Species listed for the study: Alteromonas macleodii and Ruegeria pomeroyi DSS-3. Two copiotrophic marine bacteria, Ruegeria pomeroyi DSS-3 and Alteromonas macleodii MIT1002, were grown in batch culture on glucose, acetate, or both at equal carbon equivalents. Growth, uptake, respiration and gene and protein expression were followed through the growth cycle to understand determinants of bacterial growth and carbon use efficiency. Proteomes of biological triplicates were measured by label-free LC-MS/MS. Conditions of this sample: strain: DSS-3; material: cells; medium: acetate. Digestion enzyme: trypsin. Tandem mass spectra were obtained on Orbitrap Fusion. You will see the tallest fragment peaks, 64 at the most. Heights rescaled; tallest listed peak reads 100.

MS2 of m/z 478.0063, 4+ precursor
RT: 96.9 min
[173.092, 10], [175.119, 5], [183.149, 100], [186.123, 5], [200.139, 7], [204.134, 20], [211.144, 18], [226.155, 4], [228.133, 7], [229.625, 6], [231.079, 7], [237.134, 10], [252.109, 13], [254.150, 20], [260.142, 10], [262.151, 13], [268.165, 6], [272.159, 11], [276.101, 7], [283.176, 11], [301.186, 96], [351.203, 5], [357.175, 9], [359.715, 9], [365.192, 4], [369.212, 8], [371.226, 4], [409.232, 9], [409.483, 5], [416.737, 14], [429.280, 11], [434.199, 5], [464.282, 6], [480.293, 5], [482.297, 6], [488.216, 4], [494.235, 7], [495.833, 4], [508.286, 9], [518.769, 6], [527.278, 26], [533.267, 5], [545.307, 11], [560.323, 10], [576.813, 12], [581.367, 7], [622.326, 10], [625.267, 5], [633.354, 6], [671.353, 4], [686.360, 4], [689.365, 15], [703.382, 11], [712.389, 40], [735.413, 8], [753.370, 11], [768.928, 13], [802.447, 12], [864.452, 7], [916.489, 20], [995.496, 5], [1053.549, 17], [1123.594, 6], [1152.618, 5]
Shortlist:
1. SGMPIGTIVHNIEMKPGK [99%]
Mods: none; Formula: C83H141N23O24S2; Theoretical neutral mass: 1907.9961 Da; Error: -0.0 ppm; Explained intensity: 80%; Cleavages seen: 13 of 17; Neutral mass: 1907.996 Da; Order taken from the database: S1-M3, G6-T7, G17-K18
Peaks accounted for: 183.149 internal PI-CO, 186.123 y2-H2O, 200.139 internal NI-CO, 204.134 y2, 211.144 internal PI, 226.155 internal KP, 228.133 internal NI, 237.134 internal VH, 252.109 internal HN, 254.150 internal IGT-H2O, 260.142 internal MK, 268.165 internal PIG, 272.159 internal IGT, 276.101 b3, 283.176 y3-H2O, 301.186 y3, 357.175 internal NIE, 365.192 internal HNI, 369.212 internal PIGT, 371.226 internal GTIV, 409.232 y15⁴⁺, 409.483 y15⁴⁺+i, 429.280 y4, 482.297 internal PIGTI, 488.216 internal NIEM, 494.235 internal HNIE, 518.769 y9-NH3²⁺, 527.278 y9²⁺, 545.307 y15³⁺, 560.323 y5, 576.813 y10²⁺, 581.367 internal PIGTIV, 633.354 y11²⁺, 671.353 y6-H2O, 689.365 y6, 703.382 y13-H2O²⁺, 712.389 y13²⁺, 768.928 y14²⁺, 802.447 y7, 916.489 y8, 1053.549 y9, 1152.618 y10